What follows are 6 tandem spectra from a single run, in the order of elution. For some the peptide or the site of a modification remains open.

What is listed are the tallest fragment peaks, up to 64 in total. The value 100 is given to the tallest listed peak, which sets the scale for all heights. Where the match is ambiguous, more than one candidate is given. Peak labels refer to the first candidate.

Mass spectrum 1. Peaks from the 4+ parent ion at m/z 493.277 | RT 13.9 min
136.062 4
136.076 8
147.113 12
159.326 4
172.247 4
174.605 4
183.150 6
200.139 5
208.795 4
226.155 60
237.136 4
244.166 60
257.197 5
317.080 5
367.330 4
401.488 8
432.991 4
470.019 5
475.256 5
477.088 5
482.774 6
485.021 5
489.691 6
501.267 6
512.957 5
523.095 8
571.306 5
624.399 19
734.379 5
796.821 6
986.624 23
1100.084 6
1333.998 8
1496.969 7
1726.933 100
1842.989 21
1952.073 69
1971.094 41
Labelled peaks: none
Suggested sequence: no peptide assigned

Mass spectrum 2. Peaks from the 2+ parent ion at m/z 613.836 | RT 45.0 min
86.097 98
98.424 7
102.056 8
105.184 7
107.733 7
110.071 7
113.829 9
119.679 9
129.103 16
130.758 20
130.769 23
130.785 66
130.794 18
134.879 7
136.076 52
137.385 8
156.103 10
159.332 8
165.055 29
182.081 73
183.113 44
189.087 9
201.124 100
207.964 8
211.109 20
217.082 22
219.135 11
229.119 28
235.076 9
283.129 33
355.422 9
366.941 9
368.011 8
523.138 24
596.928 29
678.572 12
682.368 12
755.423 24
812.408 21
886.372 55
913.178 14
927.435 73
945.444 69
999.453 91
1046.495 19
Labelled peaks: none
Suggested sequence: unidentified

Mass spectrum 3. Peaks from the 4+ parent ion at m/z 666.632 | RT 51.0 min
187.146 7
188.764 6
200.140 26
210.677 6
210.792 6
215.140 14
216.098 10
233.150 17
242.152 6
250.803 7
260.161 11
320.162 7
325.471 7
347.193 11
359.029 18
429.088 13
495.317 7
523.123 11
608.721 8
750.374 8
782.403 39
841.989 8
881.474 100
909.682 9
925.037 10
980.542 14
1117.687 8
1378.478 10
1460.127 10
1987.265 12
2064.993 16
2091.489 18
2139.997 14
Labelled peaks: none
Suggested sequence: unidentified

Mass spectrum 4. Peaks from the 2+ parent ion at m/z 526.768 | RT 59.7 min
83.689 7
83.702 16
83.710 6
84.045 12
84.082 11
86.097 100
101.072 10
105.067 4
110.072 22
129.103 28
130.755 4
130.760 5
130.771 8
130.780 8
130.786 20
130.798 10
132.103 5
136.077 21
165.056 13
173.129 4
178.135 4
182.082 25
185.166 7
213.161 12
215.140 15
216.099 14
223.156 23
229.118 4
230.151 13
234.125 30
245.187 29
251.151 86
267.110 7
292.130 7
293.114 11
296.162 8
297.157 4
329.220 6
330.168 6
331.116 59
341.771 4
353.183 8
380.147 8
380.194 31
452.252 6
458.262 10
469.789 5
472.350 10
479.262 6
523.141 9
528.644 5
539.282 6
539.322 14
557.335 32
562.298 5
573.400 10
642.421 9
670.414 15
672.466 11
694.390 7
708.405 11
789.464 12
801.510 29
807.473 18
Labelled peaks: none
Suggested sequence: no peptide assigned

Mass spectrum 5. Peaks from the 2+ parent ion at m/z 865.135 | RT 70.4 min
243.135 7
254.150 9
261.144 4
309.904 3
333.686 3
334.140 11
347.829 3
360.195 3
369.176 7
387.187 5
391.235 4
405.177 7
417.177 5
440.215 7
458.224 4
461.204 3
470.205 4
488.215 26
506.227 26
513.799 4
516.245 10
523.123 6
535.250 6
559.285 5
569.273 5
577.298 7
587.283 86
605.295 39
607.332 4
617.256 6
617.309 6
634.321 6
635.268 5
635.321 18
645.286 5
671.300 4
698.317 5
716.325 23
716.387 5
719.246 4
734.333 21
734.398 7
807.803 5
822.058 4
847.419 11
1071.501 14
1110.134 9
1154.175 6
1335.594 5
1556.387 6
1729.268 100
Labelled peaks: none
Suggested sequence: no peptide assigned

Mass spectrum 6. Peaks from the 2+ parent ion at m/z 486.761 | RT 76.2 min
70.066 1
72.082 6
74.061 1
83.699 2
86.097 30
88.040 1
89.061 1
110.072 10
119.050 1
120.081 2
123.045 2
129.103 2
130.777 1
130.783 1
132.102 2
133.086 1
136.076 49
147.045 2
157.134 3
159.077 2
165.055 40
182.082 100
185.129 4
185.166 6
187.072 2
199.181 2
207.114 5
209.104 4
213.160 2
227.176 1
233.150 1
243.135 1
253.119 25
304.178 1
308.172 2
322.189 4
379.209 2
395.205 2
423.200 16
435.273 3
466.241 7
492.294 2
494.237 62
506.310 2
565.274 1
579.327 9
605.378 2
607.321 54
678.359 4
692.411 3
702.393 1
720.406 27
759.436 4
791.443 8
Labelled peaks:
* 72.082 = immonium V
* 86.097 = immonium L/I
* 88.040 = a1+
* 110.072 = immonium H
* 136.076 = immonium Y
* 157.134 = internal AI-CO
* 159.077 = a2+
* 182.082 = y1+
* 185.129 = internal AI
* 187.072 = b2+
* 199.181 = internal IL-CO
* 209.104 = internal HA
* 227.176 = internal IL
* 253.119 = y2+
* 308.172 = internal AVH
* 322.189 = internal HAI
* 379.209 = internal AVHA
* 395.205 = a4+
* 423.200 = b4+
* 435.273 = internal HAIL
* 466.241 = a5+
* 494.237 = b5+
* 579.327 = a6+
* 607.321 = b6+
* 692.411 = a7+
* 702.393 = b7-H2O+
* 720.406 = b7+
* 791.443 = b8+
Suggested sequence: DAVHAILAY
Confidence: 95%
Modified residues: none
Matched intensity: 83%
Protein: Uncharacterized protein C3orf38 (C3orf38, Q5JPI3)
Species: Homo sapiens

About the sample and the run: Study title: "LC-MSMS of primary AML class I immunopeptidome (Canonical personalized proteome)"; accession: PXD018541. Sample organism: Homo sapiens. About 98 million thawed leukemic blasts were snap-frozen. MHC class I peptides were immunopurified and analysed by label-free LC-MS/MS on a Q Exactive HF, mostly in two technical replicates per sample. Sample details: material: leukemic blasts; clinical group: acute myeloid leukemia; extract: MHC class I peptides. No protease step here; the peptides were measured undigested. Measured on Q Exactive HF.